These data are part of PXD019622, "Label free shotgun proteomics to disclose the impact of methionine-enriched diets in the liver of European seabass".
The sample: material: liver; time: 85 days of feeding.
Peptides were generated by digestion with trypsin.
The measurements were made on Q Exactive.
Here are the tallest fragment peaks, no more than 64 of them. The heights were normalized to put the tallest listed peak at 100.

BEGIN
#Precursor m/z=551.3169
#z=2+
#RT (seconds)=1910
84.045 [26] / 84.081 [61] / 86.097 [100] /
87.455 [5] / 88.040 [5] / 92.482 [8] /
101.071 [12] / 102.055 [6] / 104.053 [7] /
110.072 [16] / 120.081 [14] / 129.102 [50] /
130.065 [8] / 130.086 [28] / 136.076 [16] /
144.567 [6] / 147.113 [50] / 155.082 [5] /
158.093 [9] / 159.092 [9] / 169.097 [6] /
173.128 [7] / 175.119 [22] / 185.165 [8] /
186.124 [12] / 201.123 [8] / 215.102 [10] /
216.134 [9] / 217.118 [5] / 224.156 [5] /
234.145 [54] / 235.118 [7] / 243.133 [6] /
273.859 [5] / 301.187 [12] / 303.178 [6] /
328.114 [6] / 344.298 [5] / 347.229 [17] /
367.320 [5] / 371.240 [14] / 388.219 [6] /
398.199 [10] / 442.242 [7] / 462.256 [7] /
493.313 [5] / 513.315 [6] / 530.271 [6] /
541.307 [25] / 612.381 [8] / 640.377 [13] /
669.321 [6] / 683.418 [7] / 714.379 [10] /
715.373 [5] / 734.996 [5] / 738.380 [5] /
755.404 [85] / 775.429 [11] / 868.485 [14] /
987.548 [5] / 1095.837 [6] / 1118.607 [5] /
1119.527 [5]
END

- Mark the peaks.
  y1 +K 147.113; y2 +S 234.145; y3 +I 347.229; y4 +D 462.256; b4 442.242; b5 +V 541.307; b6 +V 640.377; b7 +D 755.404; b8 +I 868.485; y1-H2O 129.102; y1-NH3 130.086; y2-H2O 216.134; y2-NH3 217.118; b7-NH3 738.380; a5 513.315; a6 612.381; int(IS-CO) 173.128; int(IS) 201.123; int(VD) 215.102; Imm-K-NH3 84.081; Imm-L/I 86.097; Imm-D 88.040

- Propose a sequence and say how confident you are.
  RDAVVVDISK
ID confidence: 99%

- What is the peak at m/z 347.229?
  m/z 347.229 represents y3, namely the last 3 residues (ISK), charge 1+.